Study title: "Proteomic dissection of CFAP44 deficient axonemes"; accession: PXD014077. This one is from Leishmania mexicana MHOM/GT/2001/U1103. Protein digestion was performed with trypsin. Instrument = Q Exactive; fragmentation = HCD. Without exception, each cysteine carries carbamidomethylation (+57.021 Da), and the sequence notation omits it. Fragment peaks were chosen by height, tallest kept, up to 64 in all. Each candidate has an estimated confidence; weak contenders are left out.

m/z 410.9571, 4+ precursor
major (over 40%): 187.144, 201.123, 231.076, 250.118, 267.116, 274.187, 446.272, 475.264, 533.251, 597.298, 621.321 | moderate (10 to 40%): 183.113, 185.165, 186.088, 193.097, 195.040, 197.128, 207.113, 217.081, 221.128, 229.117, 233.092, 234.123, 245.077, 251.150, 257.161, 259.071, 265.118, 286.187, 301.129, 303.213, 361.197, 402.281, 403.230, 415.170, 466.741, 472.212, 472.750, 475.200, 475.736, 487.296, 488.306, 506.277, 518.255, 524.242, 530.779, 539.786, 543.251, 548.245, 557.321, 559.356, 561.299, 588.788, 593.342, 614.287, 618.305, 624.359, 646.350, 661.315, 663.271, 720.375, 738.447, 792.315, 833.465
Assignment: NYGIDEFRDEVRK
Probability correct: 99%
PTMs: none; Calculated mass: 1639.7954 Da; Matched intensity: 22%; Cleavages seen: 6 of 12; Source protein: Dynein heavy chain (LMXM_14_1060, E9APV2); Neutral mass: 1639.799 Da; Residues whose order the peaks leave open: N1-I4, F7-R8, D9-E10, R12-K13
Ions assigned: 303.213 is y2+ +RK | 402.281 is y3+ +V | 646.350 is y5+ +DE | 475.264 is y7++ +FR | 539.786 is y8++ +E | 597.298 is y9++ +D | 286.187 is y2-NH3+ | 257.161 is y4-H2O++ | 530.779 is y8-H2O++ | 588.788 is y9-NH3++ | 250.118 is a2+ | 548.245 is DEFR internal